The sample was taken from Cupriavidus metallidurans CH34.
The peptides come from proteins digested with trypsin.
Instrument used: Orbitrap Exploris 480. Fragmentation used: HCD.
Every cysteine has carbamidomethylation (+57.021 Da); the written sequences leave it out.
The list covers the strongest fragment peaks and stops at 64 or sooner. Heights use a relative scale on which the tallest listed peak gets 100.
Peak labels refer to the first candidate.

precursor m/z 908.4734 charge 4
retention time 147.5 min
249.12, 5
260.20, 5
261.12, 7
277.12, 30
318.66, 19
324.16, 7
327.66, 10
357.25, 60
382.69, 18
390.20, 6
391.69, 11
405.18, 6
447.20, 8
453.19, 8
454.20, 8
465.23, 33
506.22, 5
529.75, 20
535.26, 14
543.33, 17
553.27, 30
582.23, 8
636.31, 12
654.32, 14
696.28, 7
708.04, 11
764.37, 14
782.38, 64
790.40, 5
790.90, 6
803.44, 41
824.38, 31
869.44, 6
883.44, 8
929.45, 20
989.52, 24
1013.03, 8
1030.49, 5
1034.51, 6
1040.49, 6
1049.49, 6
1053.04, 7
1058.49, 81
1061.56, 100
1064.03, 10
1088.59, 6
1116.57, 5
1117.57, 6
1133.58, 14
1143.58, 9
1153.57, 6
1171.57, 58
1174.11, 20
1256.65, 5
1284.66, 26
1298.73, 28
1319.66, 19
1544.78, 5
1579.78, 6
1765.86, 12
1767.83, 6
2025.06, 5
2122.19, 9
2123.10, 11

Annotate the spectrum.
- 1061.56: y17²⁺
- 1058.49: b10
- 782.38: b8
- 357.25: y3
- 1171.57: b11
- 803.44: y6
- 465.23: b9²⁺
- 277.12: int. FE
- 553.27: b6
- 1298.73: y10
- 1284.66: b12
- 989.52: y7
- 929.45: b9
- 529.75: b10²⁺
- 1174.11: y19²⁺
- 318.66: b7-H2O²⁺
- 382.69: b8-H2O²⁺
- 543.33: y4
- 654.32: b7
- 535.26: b6-H2O
- 764.37: b8-H2O
- 636.31: b7-H2O
- 708.04: y17³⁺
- 391.69: b8²⁺
- 327.66: b7²⁺
- 1143.58: a11
- 447.20: int. WPY
- 454.20: b5
- 453.19: int. PPEE
- 1013.03: y16²⁺
- 324.16: int. PPE
- 261.12: int. PY
- 1053.04: y17-NH3²⁺
- 390.20: int. FEL
- 405.18: int. QFE
- 1040.49: b10-H2O
- 1088.59: y8
- 1153.57: b11-H2O
- 2025.06: y16
- 260.20: y2
- 249.12: int. FE-CO
- 1030.49: a10
- 1544.78: b27²⁺
- 1116.57: y18-H2O²⁺
- 506.22: int. TQFE

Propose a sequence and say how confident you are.
HGATSVTQFELLPQPPEEENKPLVWPYWPIK
How sure: 0.99

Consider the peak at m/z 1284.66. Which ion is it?
The ion b12 accounts for m/z 1284.66: the first 12 residues (HGATSVTQFELL), charge 1+.

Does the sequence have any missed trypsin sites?
No site was missed.

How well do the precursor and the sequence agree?
The calculated m/z is 908.4712, so the error is +2.4 ppm.